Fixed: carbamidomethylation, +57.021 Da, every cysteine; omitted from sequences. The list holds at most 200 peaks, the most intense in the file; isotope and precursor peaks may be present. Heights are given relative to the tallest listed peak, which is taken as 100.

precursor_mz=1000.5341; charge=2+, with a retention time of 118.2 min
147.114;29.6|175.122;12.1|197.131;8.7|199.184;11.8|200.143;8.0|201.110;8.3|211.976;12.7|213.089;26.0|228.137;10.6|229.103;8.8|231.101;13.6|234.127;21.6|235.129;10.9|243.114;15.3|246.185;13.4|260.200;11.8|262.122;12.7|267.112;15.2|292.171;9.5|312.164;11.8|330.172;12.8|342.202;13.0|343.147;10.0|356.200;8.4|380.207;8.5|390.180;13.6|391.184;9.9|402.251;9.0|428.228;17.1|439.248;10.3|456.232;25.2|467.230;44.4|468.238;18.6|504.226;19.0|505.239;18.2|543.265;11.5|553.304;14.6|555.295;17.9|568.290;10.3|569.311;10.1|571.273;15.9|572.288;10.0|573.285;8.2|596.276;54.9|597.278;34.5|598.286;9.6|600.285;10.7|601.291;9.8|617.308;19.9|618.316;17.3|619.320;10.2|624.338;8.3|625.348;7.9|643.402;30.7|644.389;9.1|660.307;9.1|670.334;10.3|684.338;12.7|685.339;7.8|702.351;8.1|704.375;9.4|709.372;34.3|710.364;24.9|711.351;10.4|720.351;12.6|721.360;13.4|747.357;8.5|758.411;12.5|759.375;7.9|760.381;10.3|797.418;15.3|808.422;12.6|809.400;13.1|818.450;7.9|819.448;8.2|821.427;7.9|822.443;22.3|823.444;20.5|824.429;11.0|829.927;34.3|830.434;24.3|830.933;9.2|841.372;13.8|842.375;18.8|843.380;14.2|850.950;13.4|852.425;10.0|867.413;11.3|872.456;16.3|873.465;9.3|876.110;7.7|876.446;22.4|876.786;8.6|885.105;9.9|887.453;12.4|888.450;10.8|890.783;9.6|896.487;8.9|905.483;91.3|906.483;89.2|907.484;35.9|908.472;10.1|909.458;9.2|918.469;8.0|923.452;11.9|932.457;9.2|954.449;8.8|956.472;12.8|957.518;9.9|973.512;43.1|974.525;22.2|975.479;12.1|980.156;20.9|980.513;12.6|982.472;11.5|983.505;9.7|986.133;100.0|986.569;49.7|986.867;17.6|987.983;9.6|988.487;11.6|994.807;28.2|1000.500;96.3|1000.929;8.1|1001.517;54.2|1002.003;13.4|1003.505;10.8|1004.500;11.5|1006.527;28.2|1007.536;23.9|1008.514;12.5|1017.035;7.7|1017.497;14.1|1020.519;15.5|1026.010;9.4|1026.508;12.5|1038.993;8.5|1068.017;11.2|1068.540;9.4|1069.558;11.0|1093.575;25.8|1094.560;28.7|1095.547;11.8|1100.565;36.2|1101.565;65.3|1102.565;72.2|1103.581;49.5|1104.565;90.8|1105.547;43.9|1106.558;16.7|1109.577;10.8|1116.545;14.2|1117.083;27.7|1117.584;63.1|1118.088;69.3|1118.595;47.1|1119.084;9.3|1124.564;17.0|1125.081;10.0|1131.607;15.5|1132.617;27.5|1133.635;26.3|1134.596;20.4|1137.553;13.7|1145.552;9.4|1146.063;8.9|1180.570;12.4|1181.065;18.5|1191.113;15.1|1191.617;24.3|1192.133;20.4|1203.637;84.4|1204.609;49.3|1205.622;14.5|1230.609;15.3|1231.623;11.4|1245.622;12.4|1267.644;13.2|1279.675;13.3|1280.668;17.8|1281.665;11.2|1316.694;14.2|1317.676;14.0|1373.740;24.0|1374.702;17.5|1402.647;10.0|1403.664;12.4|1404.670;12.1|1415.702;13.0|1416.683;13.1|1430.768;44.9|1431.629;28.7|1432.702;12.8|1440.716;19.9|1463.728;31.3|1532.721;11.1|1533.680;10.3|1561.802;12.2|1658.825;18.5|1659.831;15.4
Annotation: 175.12 is y1, 643.40 is y6, 758.41 is y7, 872.46 is y8, 973.51 is y9, 1104.57 is y10, 1203.64 is y11, 1316.69 is y12, 1373.74 is y13, 1430.77 is y14, 1561.80 is y15, 1658.83 is y16, 829.93 is y16(2+), 887.45 is y17(2+), 342.20 is b3, 684.34 is b7, 797.42 is b8, 896.49 is b9, 956.47 is y9-17, 821.43 is y16-17(2+), 199.18 is a2, 685.34 is b7 M+1, 830.43 is y16(2+) M+1, 830.93 is y16(2+) M+2, 873.47 is y8 M+1, 1659.83 is y16 M+1
Hits:
1. LLDPMGGIVMTNDGNAILR [near certain, 99%]
Molecular formula: C85H146N24O27S2; Calculated monoisotopic mass: 1999.0231 Da; Explained intensity: 15%; Cleavages seen: 13 of 18; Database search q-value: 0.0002; Protein: T-complex protein 1 subunit gamma (CCT3, P49368); Order not shown by the fragments: G14-L18

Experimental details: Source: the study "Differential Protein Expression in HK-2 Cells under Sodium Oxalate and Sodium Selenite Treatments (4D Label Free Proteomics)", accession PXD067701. Sample species: Homo sapiens. Experimental condition: strain: HK-2; material: cells; treatment: sodium oxalate. Proteolytic enzyme: trypsin. The instrument was Q Exactive, and the fragmentation method was HCD.